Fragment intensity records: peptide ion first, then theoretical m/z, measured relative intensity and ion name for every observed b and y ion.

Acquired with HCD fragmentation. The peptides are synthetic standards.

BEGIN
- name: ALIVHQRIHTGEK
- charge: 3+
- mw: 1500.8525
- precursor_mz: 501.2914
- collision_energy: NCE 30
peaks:
147.113|0.10 "y1"
185.128|0.24 "b2"
298.213|0.09 "b3"
333.177|0.05 "y3"
434.225|0.06 "y4"
484.767|0.08 "y8^2"
553.297|0.50 "y9^2"
602.831|0.61 "y10^2"
659.373|1.00 "y11^2"
678.381|0.07 "b12^2"
715.915|0.07 "y12^2"
968.527|0.03 "y8"
END

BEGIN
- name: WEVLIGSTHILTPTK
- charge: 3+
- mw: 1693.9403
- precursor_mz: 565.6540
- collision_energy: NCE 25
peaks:
147.113|0.03 "y1"
316.129|0.44 "b2"
345.213|0.09 "y3"
405.248|0.03 "y7^2"
415.198|0.13 "b3"
446.261|0.06 "y4"
455.771|0.02 "y8^2"
499.287|0.02 "y9^2"
512.267|0.01 "b9^2"
527.798|0.24 "y10^2"
559.345|0.06 "y5"
584.340|0.35 "y11^2"
640.882|0.56 "y12^2"
672.429|0.06 "y6"
690.417|1.00 "y13^2"
754.938|0.31 "y14^2"
809.488|0.03 "y7"
910.536|0.01 "y8"
997.568|0.02 "y9"
1054.589|0.11 "y10"
1167.673|0.06 "y11"
END

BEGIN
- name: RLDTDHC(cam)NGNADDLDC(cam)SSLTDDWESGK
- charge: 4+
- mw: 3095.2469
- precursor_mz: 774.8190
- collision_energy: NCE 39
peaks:
147.113|0.26 "y1"
204.134|0.30 "y2"
270.192|0.04 "b2"
291.166|0.43 "y3"
357.154|0.05 "b9^3"
369.680|0.07 "b6^2"
385.219|0.24 "b3"
420.209|0.15 "y4"
449.695|0.06 "b7^2"
506.717|0.12 "b8^2"
535.228|0.24 "b9^2"
592.249|0.53 "b10^2"
601.294|0.45 "b5"
606.288|0.22 "y5"
627.768|0.24 "b11^2"
685.281|0.27 "b12^2"
721.315|0.23 "y6"
738.353|0.30 "b6"
742.795|1.00 "b13^2"
799.337|0.07 "b14^2"
836.342|0.17 "y7"
856.850|0.19 "b15^2"
898.384|0.06 "b7"
937.390|0.31 "y8"
1050.474|0.12 "y9"
1069.448|0.05 "b9"
END